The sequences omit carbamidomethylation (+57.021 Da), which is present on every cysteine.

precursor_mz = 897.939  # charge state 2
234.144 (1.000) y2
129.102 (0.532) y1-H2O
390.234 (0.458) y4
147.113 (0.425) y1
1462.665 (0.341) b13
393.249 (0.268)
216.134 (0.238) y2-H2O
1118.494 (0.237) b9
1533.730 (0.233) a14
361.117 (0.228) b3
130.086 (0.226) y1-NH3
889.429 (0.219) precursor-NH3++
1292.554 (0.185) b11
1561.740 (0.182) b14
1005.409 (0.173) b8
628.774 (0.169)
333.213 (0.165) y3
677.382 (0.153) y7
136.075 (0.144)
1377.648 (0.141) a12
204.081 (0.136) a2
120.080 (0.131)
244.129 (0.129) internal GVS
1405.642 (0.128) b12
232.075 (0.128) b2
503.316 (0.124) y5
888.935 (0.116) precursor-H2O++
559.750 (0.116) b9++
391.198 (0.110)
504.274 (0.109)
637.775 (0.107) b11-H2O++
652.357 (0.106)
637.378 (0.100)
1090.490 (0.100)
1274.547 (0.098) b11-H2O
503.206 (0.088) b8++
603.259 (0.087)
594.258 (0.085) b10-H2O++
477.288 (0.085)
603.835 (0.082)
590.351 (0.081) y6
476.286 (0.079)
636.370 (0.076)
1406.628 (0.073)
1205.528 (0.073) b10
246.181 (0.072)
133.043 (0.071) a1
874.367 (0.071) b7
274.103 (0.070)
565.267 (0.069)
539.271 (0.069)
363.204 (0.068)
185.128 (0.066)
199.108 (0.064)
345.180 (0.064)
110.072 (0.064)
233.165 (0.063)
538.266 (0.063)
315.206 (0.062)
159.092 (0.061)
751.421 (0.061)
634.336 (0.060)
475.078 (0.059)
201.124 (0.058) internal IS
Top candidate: CAEIDREMISSLGVSK
Confidence in the match: very strong
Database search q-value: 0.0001

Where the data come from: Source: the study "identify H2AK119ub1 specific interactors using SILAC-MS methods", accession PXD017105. The origin of the sample is Homo sapiens. Sample conditions: strain: HEK293T; material: nuclear extract pull-down; extract: mononucleosome pull-down, in-gel digest; bait: H2AK119ub1 mononucleosome and unmodified H2A mononucleosome mixed. Peptides were produced with trypsin as the protease. Fragmentation by HCD; spectra measured on Q Exactive.